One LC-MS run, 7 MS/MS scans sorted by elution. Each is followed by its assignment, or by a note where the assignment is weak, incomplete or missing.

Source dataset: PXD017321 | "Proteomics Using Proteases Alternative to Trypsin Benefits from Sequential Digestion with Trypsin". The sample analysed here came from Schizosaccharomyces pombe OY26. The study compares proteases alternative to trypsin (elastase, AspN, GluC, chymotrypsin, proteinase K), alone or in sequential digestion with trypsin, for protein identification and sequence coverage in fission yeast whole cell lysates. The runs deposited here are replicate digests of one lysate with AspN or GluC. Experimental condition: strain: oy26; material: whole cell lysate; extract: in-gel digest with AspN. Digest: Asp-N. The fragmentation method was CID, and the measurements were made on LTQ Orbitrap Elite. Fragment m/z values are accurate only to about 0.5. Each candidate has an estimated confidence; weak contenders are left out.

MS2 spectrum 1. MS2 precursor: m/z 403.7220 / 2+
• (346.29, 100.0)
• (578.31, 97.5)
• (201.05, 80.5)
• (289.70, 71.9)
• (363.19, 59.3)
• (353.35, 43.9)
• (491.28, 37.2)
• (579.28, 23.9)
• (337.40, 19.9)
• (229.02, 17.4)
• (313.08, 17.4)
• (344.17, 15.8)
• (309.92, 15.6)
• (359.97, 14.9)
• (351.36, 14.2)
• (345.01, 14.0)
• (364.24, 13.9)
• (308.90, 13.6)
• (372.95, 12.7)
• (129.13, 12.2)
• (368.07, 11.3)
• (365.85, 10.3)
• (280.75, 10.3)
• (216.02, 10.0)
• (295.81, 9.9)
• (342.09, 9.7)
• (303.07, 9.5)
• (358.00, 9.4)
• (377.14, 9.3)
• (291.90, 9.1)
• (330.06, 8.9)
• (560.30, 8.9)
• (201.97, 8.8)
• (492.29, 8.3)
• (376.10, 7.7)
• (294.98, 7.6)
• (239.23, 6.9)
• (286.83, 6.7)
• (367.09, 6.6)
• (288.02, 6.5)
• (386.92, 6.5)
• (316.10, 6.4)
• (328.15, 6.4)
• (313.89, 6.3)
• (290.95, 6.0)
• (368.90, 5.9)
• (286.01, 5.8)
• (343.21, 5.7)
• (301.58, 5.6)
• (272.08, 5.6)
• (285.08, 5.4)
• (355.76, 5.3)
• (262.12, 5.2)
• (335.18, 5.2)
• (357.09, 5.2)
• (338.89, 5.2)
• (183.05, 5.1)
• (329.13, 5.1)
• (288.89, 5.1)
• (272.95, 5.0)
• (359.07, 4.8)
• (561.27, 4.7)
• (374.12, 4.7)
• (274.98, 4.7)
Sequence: DLSKSRT
Confidence: 90%
Order not shown by the fragments: S5-T7
Ion assignments:
363.19 y3
491.28 y4
578.31 y5
289.70 y5^2
346.29 y6^2
229.02 b2
316.10 b3
560.30 y5-H2O
201.05 a2
364.24 y3 isotope
492.29 y4 isotope
579.28 y5 isotope

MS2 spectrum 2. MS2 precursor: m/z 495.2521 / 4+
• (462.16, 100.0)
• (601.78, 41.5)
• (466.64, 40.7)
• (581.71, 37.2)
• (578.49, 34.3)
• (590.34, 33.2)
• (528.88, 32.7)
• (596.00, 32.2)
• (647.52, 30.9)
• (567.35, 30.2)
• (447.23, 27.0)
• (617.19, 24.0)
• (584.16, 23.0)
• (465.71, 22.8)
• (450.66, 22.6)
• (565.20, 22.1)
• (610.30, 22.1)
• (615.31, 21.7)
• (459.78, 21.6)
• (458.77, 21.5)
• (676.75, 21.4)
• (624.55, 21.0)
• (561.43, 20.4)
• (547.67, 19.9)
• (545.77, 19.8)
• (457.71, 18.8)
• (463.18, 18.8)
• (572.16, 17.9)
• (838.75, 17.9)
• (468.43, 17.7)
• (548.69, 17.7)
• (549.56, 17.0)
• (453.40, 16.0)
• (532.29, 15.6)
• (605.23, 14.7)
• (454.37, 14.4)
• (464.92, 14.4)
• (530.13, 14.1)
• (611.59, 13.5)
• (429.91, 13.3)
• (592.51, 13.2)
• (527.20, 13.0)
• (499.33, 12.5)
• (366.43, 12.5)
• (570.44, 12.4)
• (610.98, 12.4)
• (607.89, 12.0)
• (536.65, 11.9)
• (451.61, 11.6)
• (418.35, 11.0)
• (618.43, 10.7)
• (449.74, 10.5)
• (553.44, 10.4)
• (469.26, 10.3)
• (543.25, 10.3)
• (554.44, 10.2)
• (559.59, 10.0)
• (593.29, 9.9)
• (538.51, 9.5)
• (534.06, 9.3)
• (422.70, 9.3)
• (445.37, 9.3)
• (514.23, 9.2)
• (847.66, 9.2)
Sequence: DLRNPYQRLHTLEGHE
Confidence: 70%
Ion assignments:
468.43 y8^2
610.30 y10^2
499.33 b4
647.52 b10^2
847.66 b14^2
584.16 y5 or y14^3

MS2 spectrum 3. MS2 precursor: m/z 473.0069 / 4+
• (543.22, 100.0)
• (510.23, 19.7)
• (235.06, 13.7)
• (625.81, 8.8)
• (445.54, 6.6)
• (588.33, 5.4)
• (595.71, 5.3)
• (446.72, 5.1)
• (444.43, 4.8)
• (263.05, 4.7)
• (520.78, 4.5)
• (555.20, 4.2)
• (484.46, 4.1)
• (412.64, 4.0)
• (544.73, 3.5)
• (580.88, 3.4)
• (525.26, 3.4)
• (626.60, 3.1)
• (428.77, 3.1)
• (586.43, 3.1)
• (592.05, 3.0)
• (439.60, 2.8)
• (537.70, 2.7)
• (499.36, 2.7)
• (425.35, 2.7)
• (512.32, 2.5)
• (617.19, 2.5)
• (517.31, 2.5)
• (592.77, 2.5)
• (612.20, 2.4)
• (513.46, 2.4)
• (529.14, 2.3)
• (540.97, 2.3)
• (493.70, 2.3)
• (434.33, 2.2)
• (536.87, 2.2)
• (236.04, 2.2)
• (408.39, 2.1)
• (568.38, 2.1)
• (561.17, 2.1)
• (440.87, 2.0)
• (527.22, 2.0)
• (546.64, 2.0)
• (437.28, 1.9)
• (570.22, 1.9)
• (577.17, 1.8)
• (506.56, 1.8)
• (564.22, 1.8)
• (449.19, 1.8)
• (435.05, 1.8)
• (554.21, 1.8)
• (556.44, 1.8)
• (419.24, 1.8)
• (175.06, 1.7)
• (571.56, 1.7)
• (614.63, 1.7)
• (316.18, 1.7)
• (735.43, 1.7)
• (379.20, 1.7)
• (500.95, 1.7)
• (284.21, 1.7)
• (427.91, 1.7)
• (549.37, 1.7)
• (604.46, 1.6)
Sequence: DFVYHNKHIFAGKTVL
Confidence: 98%
Order not shown by the fragments: D1-F2, H5-F10, G12-L16
Ion assignments:
517.31 y5
588.33 y6
510.23 y13^3
543.22 y14^3
263.05 b2
525.26 b4
235.06 a2

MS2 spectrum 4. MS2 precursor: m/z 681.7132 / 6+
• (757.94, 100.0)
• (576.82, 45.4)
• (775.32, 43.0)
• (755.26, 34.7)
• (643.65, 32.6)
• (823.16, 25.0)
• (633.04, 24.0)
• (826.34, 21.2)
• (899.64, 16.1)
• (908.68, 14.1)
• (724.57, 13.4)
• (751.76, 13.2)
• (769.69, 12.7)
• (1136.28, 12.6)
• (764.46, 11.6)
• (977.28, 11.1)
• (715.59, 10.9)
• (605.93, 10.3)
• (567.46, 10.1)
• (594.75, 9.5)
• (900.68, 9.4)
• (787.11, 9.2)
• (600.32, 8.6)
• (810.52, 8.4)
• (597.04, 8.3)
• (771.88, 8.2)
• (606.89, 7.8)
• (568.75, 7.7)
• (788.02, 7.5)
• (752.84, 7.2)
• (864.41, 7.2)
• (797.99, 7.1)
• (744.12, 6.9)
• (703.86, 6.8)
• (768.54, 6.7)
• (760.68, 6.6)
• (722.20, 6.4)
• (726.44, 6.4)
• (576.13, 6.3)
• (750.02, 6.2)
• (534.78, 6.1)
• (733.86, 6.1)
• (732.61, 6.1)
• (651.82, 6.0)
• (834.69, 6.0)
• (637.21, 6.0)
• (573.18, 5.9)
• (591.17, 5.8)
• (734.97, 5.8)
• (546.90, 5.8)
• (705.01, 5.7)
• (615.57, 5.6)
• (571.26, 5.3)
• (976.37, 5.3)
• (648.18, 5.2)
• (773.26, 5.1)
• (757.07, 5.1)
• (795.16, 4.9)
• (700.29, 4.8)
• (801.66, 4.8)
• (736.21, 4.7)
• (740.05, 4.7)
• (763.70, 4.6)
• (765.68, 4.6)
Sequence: DKKEKAPKEPPKAATPVPSMIDFRIGFIEKAVKHPNA
Confidence: 85%
Order not shown by the fragments: D1-A6, P7-P10, P11-A13, A14-T15, P16-V17, P18-E29, K30-A37
Ion assignments:
864.41 y8
823.16 y22^3
700.29 b6
576.82 b10^2
724.57 b13^2
810.52 b15^2
908.68 b17^2

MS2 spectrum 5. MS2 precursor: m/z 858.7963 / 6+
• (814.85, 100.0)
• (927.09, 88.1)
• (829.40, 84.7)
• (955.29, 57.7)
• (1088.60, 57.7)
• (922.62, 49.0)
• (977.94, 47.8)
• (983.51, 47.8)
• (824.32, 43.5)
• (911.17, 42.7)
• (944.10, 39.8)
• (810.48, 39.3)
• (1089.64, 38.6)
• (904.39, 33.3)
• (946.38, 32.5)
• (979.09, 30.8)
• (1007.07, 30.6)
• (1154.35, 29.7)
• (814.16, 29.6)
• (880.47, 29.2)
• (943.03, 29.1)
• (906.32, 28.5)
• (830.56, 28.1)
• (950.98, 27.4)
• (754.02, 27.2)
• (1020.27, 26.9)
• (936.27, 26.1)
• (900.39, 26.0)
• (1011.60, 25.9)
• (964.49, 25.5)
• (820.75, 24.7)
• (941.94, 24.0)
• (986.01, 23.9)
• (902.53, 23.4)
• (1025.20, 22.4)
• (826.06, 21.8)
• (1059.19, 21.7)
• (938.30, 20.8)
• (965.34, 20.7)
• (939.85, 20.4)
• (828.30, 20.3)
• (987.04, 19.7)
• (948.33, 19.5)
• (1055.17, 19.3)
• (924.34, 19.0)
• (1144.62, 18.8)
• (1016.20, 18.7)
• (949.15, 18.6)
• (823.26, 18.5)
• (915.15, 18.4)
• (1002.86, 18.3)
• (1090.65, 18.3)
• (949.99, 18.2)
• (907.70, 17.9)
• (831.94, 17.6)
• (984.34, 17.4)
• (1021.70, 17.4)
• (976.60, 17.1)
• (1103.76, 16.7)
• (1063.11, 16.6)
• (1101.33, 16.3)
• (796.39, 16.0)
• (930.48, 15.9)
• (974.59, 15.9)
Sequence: not identified

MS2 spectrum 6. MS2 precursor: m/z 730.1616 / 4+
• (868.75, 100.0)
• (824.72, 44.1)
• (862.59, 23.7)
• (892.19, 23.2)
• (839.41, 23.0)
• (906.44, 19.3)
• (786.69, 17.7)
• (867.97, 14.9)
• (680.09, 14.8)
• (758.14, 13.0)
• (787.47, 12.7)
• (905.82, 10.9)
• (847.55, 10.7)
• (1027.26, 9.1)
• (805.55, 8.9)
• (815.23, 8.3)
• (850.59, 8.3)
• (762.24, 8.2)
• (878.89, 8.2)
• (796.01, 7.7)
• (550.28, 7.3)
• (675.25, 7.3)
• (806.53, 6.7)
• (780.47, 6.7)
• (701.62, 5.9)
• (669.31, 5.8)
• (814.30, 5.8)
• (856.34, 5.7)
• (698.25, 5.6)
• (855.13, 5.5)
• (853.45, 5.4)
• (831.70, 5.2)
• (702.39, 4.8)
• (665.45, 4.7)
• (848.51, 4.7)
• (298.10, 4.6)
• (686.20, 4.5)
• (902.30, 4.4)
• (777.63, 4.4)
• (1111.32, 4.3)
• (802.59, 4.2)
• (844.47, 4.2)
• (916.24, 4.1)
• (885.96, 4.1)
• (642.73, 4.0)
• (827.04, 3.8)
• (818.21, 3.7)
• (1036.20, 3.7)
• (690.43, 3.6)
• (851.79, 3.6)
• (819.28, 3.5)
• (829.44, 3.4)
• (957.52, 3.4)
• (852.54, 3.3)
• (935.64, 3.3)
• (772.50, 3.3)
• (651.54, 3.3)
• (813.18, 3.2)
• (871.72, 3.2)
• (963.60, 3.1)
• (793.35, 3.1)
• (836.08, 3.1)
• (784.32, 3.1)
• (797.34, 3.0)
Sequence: DSISTEDLRSEILEKIIKPTVPAHLL
Confidence: 90%
Order not shown by the fragments: D1-S4, E6-I12, L13-K18, P19-V21, P22-H24
Ion assignments:
550.28 y5
847.55 y8
786.69 y14^2
805.55 y21^3
839.41 y22^3
1036.20 b18^2
892.19 b24^3
298.10 b3-H2O
1027.26 b18-H2O^2
848.51 y8 isotope

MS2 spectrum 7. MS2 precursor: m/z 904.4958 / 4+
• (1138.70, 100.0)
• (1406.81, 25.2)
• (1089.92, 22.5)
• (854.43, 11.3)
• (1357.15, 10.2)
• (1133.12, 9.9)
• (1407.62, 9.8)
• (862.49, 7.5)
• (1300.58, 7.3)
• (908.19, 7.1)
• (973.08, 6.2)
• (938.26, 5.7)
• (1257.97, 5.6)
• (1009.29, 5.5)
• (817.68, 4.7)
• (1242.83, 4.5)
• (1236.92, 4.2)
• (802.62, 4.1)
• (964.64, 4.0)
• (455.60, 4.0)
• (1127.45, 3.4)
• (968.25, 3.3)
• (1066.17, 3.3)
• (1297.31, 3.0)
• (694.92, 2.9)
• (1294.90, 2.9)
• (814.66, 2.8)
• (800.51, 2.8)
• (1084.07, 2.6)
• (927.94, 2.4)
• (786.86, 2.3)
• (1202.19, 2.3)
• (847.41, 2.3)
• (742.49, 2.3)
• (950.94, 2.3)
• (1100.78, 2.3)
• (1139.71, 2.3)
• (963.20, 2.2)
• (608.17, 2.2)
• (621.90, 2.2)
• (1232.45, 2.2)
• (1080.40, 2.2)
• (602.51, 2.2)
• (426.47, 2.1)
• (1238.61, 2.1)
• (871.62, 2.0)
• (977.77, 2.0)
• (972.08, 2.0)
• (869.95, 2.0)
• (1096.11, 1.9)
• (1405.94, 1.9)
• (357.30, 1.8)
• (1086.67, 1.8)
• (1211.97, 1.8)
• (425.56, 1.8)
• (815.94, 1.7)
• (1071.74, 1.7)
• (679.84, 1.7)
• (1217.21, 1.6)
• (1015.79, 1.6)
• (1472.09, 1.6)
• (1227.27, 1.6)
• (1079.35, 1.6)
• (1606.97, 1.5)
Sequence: DQTRQC[Carbamidomethyl]LLNLQEVLTEAGSSLNKIVKVNIFLA
Confidence: 80%
Ion assignments:
1009.29 y19^2
621.90 b10^2
1138.70 b30^3
1357.15 y25^2 or b24^2